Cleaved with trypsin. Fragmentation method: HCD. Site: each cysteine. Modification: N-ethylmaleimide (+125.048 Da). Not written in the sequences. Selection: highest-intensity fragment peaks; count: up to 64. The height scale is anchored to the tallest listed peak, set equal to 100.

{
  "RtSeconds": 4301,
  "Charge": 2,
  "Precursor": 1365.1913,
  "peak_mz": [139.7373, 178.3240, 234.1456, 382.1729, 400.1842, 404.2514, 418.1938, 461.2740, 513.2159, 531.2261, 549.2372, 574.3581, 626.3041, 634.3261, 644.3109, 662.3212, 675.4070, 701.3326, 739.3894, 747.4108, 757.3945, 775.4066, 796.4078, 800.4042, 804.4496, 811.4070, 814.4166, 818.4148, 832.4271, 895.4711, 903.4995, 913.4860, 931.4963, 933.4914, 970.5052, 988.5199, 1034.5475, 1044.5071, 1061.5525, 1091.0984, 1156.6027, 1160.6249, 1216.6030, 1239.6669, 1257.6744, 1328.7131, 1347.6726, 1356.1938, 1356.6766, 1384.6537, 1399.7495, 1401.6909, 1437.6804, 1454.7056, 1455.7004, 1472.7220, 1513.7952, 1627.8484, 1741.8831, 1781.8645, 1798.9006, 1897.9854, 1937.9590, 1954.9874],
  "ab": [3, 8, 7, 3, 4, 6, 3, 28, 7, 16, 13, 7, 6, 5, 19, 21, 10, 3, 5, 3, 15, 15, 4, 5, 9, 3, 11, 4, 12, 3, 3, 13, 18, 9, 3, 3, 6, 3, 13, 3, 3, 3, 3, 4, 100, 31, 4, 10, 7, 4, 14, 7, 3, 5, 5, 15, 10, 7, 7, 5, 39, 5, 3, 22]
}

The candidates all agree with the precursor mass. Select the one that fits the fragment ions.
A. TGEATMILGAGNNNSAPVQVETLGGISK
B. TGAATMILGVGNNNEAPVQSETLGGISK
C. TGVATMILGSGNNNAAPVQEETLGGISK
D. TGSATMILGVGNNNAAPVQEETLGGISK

Candidate D, TGSATMILGVGNNNAAPVQEETLGGISK. b and y ions matched to peaks: 7 for A, 6 for B, 23 for C and 32 for D.

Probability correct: 0.99
Assignments: 234.1456 = y2, 404.2514 = y4, 461.2740 = y5, 574.3581 = y6, 675.4070 = y7, 804.4496 = y8, 933.4914 = y9, 1061.5525 = y10, 1160.6249 = y11, 1257.6744 = y12, 1328.7131 = y13, 1399.7495 = y14, 1513.7952 = y15, 757.3945 = y15²⁺, 1627.8484 = y16, 814.4166 = y16²⁺, 1741.8831 = y17, 1798.9006 = y18, 1897.9854 = y19, 1954.9874 = y20, 1034.5475 = y21²⁺, 1156.6027 = y23²⁺, 418.1938 = b5, 549.2372 = b6, 662.3212 = b7, 775.4066 = b8, 832.4271 = b9, 931.4963 = b10, 988.5199 = b11, 1216.6030 = b13, 1401.6909 = b15, 1472.7220 = b16, 1239.6669 = y12-H2O, 1781.8645 = y18-NH3, 1937.9590 = y20-NH3, 400.1842 = b5-H2O, 531.2261 = b6-H2O, 644.3109 = b7-H2O, 913.4860 = b10-H2O, 970.5052 = b11-H2O, 1384.6537 = b15-NH3, 1454.7056 = b16-H2O, 1455.7004 = b16-NH3, 634.3261 = a7, 747.4108 = a8, 903.4995 = a10, 1356.1938 = parent-H2O²⁺, 1356.6766 = parent-NH3²⁺